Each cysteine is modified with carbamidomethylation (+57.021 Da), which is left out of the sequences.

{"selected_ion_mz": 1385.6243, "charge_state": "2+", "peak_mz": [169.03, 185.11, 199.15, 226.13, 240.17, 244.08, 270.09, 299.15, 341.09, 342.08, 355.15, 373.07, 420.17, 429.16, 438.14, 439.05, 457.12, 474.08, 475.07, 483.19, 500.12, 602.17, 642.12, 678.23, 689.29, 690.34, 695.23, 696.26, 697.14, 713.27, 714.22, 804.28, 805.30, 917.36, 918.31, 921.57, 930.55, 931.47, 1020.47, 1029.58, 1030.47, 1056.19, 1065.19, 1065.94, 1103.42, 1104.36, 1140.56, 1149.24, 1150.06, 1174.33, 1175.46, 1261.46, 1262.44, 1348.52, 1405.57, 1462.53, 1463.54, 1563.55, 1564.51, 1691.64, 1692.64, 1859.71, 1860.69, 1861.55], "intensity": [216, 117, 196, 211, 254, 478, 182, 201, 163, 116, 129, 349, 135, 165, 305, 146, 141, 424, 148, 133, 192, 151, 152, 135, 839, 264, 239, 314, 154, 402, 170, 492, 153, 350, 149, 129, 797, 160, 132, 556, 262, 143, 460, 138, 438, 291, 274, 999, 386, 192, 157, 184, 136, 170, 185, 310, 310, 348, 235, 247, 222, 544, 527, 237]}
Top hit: NEETPAAPTPAGATGGSSAWLDSSSENR[Label:13C(6)15N(4)] (99%)
Modifications: a heavy SILAC label on R28; Elemental formula: C107[13C]6H174N30[15N]4O47; Calculated mass: 2769.2353 Da; Mass error: -0.5 ppm; Share of listed intensity explained: 78%; Bonds covered: 20 of 27; Protein match: Mitochondrial antiviral-signaling protein (MAVS, Q7Z434); Position in protein: 385-412; Neutral mass: 2769.234 Da
Annotation:
185.11 y1
299.15 y2
602.17 y5
689.29 y6
804.28 y7
917.36 y8
1103.42 y9
1174.33 y10
1261.46 y11
1348.52 y12
1405.57 y13
1462.53 y14
1563.55 y15
1691.64 y17
1859.71 y19
930.55 y19++
1029.58 y21++
1065.19 y22++
1149.24 y24++
244.08 b2
373.07 b3
474.08 b4
642.12 b6
713.27 b7
921.57 y19-H2O++
1020.47 y21-H2O++
226.13 b2-H2O
355.15 b3-H2O
457.12 b4-NH3
695.23 b7-H2O
696.26 b7-NH3
475.07 b4 isotope
690.34 y6 isotope
697.14 b7-NH3 isotope
714.22 b7 isotope
805.30 y7 isotope
918.31 y8 isotope
1104.36 y9 isotope
1175.46 y10 isotope
1262.44 y11 isotope
1463.54 y14 isotope
1564.51 y15 isotope
1692.64 y17 isotope
1860.69 y19 isotope

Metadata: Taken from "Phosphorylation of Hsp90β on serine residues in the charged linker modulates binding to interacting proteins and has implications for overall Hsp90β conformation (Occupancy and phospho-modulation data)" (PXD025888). This sample is of Homo sapiens origin. Instrument | Orbitrap Fusion. Low-resolution MS/MS; allow 0.5 m/z on fragment masses.